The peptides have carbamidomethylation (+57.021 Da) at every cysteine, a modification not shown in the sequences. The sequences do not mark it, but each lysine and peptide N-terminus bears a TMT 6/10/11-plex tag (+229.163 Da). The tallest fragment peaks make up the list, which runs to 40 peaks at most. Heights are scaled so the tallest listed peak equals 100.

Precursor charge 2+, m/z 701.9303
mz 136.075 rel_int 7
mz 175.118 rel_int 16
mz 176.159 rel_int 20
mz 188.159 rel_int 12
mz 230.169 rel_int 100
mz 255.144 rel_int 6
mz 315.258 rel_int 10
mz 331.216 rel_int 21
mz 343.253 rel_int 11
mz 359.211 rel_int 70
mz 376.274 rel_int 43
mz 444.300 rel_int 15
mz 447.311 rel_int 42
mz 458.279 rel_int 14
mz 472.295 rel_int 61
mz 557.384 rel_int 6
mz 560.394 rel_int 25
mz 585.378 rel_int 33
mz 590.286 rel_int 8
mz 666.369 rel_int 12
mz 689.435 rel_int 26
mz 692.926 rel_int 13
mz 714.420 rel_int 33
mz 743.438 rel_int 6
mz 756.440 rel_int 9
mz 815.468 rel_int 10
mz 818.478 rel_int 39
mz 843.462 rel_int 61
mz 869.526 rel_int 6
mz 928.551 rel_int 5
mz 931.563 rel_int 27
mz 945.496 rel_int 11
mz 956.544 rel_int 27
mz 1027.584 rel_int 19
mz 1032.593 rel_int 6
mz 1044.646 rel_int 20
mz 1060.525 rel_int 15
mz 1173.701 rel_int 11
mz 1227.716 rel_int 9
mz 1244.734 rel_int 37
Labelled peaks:
m/z 230.169: cleaved tag
m/z 331.216: a1
m/z 359.211: b1
m/z 376.274: y1
m/z 444.300: a2
m/z 447.311: y2
m/z 472.295: b2
m/z 557.384: a3
m/z 560.394: y3
m/z 585.378: b3
m/z 689.435: y4
m/z 692.926: p-H2O²⁺
m/z 714.420: b4
m/z 815.468: a5
m/z 818.478: y5
m/z 843.462: b5
m/z 928.551: a6
m/z 931.563: y6
m/z 956.544: b6
m/z 1027.584: b7
m/z 1044.646: y7
Putative peptide: ELIEEIAK [0.99]
Formula: C58[13C]8H113N11[15N]2O19
Backbone bonds with an ion: 7 of 7
Residues the ladder does not order: none

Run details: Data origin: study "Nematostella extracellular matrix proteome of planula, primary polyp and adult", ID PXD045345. Organism(s): Nematostella vectensis. The protease used was trypsin. The data come from Q Exactive.